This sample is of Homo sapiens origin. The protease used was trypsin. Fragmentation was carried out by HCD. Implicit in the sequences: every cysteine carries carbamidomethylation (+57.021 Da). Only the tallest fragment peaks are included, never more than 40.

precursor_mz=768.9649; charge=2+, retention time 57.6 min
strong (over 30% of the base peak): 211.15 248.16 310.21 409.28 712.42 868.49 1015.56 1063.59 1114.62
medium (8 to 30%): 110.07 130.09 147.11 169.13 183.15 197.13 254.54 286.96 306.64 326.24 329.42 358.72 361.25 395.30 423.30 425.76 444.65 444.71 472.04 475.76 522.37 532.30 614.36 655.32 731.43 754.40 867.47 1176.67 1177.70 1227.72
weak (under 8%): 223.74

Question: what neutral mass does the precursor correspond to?
In daltons, 1535.915, from (m/z − 1.00728) × 2.

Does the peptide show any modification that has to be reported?
No, nothing to report.

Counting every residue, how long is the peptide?
It contains 14 residues.

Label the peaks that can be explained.
110.07 → imm(H)
130.09 → y(1)-NH3
147.11 → y(1)
169.13 → internal PV-CO
183.15 → a(2)
197.13 → internal PV
211.15 → b(2)
248.16 → y(2)
310.21 → b(3)
361.25 → y(3)
395.30 → a(4)
409.28 → internal PVLV
423.30 → b(4)
522.37 → b(5)
532.30 → b(10)²⁺
614.36 → y(11)²⁺
712.42 → y(13)²⁺
731.43 → y(7)
868.49 → y(8)
1015.56 → y(9)
1063.59 → b(10)
1114.62 → y(10)
1176.67 → b(11)
1227.72 → y(11)

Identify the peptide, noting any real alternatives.
IPVLVFHADAILTK, 99%

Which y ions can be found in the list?
y1, y2, y3, y7, y8, y9, y10, y11 and y13.

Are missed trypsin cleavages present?
Zero missed sites.

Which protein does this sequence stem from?
Tubulin polyglutamylase TTLL5 (TTLL5, Q6EMB2), residues 39 to 52.

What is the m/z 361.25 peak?
At m/z 361.25: y(3), corresponding to the last 3 residues (LTK), charge 1+.